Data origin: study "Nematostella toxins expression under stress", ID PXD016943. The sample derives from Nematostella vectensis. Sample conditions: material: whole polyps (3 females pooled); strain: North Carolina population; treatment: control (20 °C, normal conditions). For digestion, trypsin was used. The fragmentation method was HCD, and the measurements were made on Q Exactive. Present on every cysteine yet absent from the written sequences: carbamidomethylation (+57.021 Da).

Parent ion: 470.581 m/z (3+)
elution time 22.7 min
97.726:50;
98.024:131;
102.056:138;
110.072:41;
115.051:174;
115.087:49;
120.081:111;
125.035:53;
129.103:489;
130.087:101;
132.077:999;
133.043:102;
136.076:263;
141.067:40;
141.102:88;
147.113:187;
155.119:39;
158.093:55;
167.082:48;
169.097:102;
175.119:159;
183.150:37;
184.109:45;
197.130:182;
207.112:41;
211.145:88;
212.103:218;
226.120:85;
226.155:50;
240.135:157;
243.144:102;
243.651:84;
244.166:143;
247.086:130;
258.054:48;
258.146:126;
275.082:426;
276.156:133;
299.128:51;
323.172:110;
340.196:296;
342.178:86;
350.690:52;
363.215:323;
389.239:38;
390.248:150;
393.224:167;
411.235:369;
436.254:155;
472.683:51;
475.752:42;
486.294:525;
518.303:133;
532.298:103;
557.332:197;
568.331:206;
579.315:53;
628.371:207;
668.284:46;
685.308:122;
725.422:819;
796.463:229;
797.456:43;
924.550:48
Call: NCPNKAPAAPLEK
Assignment confidence: 99%
Molecular formula: C60H100N18O19S
Intensity explained: 53%
Organism: Nematostella vectensis
Observed mass: 1408.721 Da
Order not fixed by the main ion series: N1-C2, P3-N4
Ions assigned:
725.422 y7
486.294 y4
129.103 y1-H2O
275.082 b2
411.235 PNKA internal
363.215 y7^2+
796.463 y8
628.371 y6
568.331 y11^2+
557.332 y5
147.113 y1
240.135 APA internal
102.056 imm E
276.156 y2
247.086 a2
258.146 y2-H2O
685.308 b6
133.043 imm C(cam)
130.087 y1-NH3
243.651 y4^2+
579.315 PAAPLE internal
299.128 b5-NH3^2+
258.054 b2-NH3
924.550 y9
668.284 b6-NH3
389.239 y3